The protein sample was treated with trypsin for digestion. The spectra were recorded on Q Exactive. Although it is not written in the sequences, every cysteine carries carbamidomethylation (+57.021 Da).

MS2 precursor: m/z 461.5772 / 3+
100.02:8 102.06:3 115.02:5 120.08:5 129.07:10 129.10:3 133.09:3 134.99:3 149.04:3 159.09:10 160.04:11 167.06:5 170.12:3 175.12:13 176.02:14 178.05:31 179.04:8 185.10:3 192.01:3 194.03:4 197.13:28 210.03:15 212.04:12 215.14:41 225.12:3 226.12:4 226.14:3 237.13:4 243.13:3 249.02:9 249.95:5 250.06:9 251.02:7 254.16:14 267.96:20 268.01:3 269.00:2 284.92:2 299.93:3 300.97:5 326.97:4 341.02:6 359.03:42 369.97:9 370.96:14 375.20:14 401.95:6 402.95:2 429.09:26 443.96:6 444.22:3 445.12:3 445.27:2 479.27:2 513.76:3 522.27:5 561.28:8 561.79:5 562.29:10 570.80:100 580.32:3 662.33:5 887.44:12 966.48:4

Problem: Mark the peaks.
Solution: y1 +R (175.12) | y3 +AE (375.20) | y4 +W (561.28) | y5 +T (662.33) | y7 +PQ (887.44) | y7++ (444.22) | y8++ +R (522.27) | y9++ +P (570.80) | b2 +EI (243.13) | y8-NH3++ (513.76) | y9-H2O++ (561.79) | y9-NH3++ (562.29) | b2-H2O (225.12) | a1 (102.06) | a2 (215.14) | int PRPQ (479.27) | int PRPQT (580.32) | Imm-W (159.09)

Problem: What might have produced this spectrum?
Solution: EIPRPQTWAER (very strong)

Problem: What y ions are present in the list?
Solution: y1, y3, y4, y5, y7, y8 and y9.

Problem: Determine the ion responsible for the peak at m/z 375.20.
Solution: m/z 375.20 is identified as y3, representing the last 3 residues (AER), charge 1+.